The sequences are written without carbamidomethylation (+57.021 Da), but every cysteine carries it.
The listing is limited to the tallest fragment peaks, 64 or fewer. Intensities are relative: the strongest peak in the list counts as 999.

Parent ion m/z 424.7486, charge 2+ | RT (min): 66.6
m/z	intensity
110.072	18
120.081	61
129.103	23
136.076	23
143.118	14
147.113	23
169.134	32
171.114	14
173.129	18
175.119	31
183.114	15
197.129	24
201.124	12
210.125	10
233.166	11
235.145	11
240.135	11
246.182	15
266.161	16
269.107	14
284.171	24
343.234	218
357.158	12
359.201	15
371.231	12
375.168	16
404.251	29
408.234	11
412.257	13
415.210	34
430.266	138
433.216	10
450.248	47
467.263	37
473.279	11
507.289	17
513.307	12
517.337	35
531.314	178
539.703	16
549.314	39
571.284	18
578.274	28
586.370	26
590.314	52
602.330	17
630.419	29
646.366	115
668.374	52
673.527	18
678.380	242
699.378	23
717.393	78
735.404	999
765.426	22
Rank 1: LGFTSPVK (prob. 0.99)
Modifications: none | Formula: C40H65N9O11 | Share of listed intensity explained: 70% | Backbone bonds with an ion: 7 of 7 | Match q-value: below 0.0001 | Precursor neutral mass: 847.483 Da | Order not fixed by the main ion series: none
Ions assigned: 120.081 is Imm-F, 129.103 is y1-H2O, 143.118 is a2, 147.113 is y1, 169.134 is int(PV-CO), 171.114 is b2, 197.129 is int(PV), 246.182 is y2, 266.161 is y5++, 343.234 is y3, 359.201 is y7-H2O++, 412.257 is y4-H2O, 430.266 is y4, 513.307 is y5-H2O, 531.314 is y5, 678.380 is y6, 717.393 is y7-H2O, 735.404 is y7

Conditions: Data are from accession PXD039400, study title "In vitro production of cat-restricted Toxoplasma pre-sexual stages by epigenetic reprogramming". The study covers Homo sapiens and Toxoplasma gondii RH. Conditions of this sample: strain: RH AP2XII-1 mAID / AP2XI-2 mAID; material: infected human foreskin fibroblast cells; genotype: AP2XII-1 and AP2XI-2 conditional double knockdown (auxin-inducible degron); treatment: indole-3-acetic acid (AP2 depletion); time: 48 h; medium: DMEM with 10% fetal bovine serum. Protease for the digest: trypsin. Instrument for these spectra: Q Exactive HF.